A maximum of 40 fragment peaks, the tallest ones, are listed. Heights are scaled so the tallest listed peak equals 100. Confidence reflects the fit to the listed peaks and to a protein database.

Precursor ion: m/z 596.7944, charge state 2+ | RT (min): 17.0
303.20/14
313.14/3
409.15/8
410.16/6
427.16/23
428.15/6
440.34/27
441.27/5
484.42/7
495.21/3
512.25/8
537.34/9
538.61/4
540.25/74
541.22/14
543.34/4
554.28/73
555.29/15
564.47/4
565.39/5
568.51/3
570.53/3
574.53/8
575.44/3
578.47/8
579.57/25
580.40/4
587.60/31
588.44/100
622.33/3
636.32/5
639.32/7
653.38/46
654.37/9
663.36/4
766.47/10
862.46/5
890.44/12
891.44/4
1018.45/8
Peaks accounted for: 303.20 is y2 +QR, 440.34 is y3 +H, 554.28 is y4 +N, 653.38 is y5 +V, 766.47 is y6 +L, 484.42 is y8++ +SN, 313.14 is b3 +(-17.03)-QNS, 427.16 is b4 +N, 540.25 is b5 +L, 639.32 is b6 +V, 890.44 is b8 +NH, 1018.45 is b9 +Q, 537.34 is y4-NH3, 636.32 is y5-NH3, 409.15 is b4-H2O, 622.33 is b6-NH3, 512.25 is a5, 587.60 is p-H2O++, 428.15 is b4 13C, 441.27 is y3 13C, 541.22 is b5 13C, 555.29 is y4 13C, 654.37 is y5 13C, 891.44 is b8 13C
Likeliest peptide: (-17.03)-QNSNLVNHQR
Confidence: 0.99
PTMs: cyclisation to pyroglutamate on the N-terminus; Error: -0.2 ppm; Share of listed intensity explained: 69%; Bond coverage: 8 of 9

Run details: Sample details: run type: standard; material: synthetic tryptic peptide pool. Acquisition: CID on Orbitrap Fusion ETD. MS2 resolution: low (0.5 m/z tolerance). The sample consists of synthetic peptides.